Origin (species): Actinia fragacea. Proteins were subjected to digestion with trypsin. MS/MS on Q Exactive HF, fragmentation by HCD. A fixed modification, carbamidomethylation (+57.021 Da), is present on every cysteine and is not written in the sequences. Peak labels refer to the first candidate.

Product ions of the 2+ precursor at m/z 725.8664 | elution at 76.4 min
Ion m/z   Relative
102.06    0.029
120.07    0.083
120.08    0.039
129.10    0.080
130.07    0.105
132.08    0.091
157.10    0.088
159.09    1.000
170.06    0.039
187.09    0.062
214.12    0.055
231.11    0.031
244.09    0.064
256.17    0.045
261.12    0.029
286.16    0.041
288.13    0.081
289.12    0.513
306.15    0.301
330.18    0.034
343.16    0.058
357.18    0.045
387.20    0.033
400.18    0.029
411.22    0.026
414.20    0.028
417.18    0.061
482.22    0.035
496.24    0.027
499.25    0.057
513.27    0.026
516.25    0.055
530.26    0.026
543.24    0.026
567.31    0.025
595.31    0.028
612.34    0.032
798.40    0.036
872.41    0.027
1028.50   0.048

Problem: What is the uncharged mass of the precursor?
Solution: 1449.718 Da, i.e. (m/z − 1.00728) × 2.

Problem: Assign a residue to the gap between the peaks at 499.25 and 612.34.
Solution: The spacing comes out at 113.09. That corresponds to leucine or isoleucine (L/I), residue mass 113.08.

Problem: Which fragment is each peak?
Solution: 120.07 = y1, 306.15 = y2, 157.10 = b2, 256.17 = b3, 499.25 = b5, 612.34 = b6, 798.40 = b8, 102.06 = y1-H2O, 288.13 = y2-H2O, 387.20 = y3-H2O, 482.22 = b5-NH3, 595.31 = b6-NH3, 1028.50 = b10-H2O, 129.10 = a2, 214.12 = VN internal, 244.09 = NE internal, 286.16 = VW internal, 343.16 = VNE internal, 357.18 = NEL internal, 414.20 = NELG internal, 120.08 = Imm-F, 159.09 = Imm-W

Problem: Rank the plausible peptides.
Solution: {"GVVNELGEFTVWT": "very strong, 99%"}

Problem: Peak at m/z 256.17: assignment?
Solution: m/z 256.17 represents b3, namely the first 3 residues (GVV), charge 1+.

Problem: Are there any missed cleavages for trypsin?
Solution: None present.

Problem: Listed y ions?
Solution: y1 and y2.